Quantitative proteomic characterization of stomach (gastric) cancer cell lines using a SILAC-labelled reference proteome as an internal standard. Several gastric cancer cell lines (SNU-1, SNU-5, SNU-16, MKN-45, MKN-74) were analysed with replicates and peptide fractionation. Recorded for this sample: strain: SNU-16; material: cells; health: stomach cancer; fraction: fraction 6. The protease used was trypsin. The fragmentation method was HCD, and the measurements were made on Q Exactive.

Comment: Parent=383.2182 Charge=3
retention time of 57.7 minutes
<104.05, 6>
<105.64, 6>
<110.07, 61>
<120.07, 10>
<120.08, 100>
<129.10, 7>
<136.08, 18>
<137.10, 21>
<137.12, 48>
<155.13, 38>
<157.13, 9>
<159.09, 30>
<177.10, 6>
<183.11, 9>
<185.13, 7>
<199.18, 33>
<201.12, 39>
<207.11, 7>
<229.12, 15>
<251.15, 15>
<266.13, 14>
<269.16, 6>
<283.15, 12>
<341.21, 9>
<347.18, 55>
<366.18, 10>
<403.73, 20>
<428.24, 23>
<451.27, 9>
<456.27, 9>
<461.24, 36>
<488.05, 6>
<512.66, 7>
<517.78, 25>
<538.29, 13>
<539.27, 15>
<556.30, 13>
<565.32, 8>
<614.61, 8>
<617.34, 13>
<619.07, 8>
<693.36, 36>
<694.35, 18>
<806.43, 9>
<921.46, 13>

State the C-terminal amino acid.
Lysine, K.

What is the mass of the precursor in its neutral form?
From (m/z − 1.00728) × 3 we get 1146.633 Da.

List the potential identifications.
LLDLHQSWK[Label:13C(6)15N(2)] - 0.99

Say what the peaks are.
{"y1": 155.13, "y2": 341.21, "y3": 428.24, "y4": 556.30, "y5": 693.36, "y5(2+)": 347.18, "y6(2+)": 403.73, "y7(2+)": 461.24, "y8(2+)": 517.78, "y1-H2O": 137.12, "y4-H2O": 538.29, "y4-NH3": 539.27, "a2": 199.18, "internal-LD-CO": 201.12, "internal-LD": 229.12, "internal-LH": 251.15, "internal-HQ": 266.13, "internal-DLH": 366.18, "imm H": 110.07, "imm W": 159.09}

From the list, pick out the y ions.
y1, y2, y3, y4, y5, y6, y7 and y8.

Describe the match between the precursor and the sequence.
+4.4 ppm, based on a calculated m/z of 383.2165.

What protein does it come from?
Geranylgeranyl transferase type-1 subunit beta (PGGT1B, P53609), residues 354 to 362.